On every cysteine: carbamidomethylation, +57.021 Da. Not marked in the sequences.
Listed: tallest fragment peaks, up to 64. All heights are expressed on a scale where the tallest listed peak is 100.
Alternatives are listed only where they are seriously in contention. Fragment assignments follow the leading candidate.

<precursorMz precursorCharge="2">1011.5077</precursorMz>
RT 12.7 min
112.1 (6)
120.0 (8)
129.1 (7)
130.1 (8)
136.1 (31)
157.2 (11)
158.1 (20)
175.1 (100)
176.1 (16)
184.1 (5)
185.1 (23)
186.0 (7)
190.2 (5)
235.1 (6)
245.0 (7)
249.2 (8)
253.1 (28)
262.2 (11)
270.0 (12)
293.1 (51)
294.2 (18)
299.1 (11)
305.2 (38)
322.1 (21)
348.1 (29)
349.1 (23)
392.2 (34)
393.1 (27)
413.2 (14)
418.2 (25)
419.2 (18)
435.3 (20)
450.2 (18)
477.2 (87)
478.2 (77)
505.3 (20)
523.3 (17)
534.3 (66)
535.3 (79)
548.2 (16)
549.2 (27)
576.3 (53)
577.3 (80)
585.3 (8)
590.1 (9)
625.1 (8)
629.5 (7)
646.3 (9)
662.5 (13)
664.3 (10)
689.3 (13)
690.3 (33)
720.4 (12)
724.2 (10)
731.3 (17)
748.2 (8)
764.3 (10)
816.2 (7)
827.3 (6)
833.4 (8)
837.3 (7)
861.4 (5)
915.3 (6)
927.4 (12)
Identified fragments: y1 175.1, y2 262.2, y5 523.3, y7 764.3, y8 927.4, b2 270.0, b5 585.3, b7 861.4, y1-H2O 157.2, y1-NH3 158.1, y2-NH3 245.0, y5-H2O 505.3, b2-NH3 253.1, b6-NH3 731.3, b8-NH3 915.3, a6 720.4, a7 833.4, b6 or y13++ 748.2, F immonium 120.0, Y immonium 136.1
Matches:
1) LREEGYLAYYLQGGFSR (0.99)
Modified residues: none; Elemental formula: C93H136N24O27; Intensity explained: 25%; Backbone bonds with an ion: 8 of 16

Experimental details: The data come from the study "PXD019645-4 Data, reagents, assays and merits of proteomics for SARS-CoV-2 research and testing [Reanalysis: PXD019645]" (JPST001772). Enzymatic digestion was performed using trypsin. Source instrument: Orbitrap Fusion Lumos. Low-resolution MS/MS; allow 0.5 m/z on fragment masses.